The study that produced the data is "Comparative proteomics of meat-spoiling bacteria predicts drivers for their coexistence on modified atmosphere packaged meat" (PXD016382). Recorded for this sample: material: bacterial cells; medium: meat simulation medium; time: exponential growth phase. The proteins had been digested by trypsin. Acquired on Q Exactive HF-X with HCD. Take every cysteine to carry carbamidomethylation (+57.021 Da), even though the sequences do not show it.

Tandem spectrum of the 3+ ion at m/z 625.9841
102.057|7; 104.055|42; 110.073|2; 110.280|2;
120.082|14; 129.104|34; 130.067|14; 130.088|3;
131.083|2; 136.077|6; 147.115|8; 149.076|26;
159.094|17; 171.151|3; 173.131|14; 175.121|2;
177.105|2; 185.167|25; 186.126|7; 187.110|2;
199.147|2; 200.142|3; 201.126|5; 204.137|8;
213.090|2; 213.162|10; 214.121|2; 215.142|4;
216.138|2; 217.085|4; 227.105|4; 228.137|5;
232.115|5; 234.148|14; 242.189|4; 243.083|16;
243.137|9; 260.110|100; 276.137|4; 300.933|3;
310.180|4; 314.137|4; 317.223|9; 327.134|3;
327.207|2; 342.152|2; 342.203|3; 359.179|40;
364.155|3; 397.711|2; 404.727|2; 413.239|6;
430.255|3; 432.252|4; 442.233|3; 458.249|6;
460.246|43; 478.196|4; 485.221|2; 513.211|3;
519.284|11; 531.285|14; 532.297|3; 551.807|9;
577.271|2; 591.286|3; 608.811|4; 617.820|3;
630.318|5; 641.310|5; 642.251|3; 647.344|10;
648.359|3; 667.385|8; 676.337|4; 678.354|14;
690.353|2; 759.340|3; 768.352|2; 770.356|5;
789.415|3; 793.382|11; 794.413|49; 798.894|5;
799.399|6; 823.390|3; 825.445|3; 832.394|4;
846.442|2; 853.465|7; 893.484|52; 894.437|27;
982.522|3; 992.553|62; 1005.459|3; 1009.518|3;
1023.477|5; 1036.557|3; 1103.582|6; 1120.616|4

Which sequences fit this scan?
VLKPDNWETDFAPESK, very strong, 99%

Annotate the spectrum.
immonium E (102.057) | immonium F (120.082) | y1-H2O (129.104) | y1-NH3 (130.088) | y1 (147.115) | immonium W (159.094) | a2 (185.167) | b2 (213.162) | y2-H2O (216.138) | y2 (234.148) | internal-PES (314.137) | internal-PDN (327.134) | internal-TDF (364.155) | y4-H2O (442.233) | y4 (460.246) | y5 (531.285) | b10-NH3^2 (591.286) | b6 (667.385) | y6 (678.354) | y13-H2O^2 (759.340) | y13^2 (768.352) | y7 (793.382) | y14-H2O^2 (823.390) | y14^2 (832.394) | b7 (853.465) | y8 (894.437) | y9-H2O (1005.459) | y9 (1023.477)

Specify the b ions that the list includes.
b2, b6 and b7.

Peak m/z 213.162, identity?
The ion observed at m/z 213.162 is b2. It represents the first 2 residues (VL), charge 1+.

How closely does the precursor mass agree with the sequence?
Calculation gives m/z 625.9756, hence an error of +13.5 ppm.

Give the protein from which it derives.
HAD family hydrolase (RAK27_16435, A0AAW9K8W1, Carnobacterium maltaromaticum), residues 143 to 158.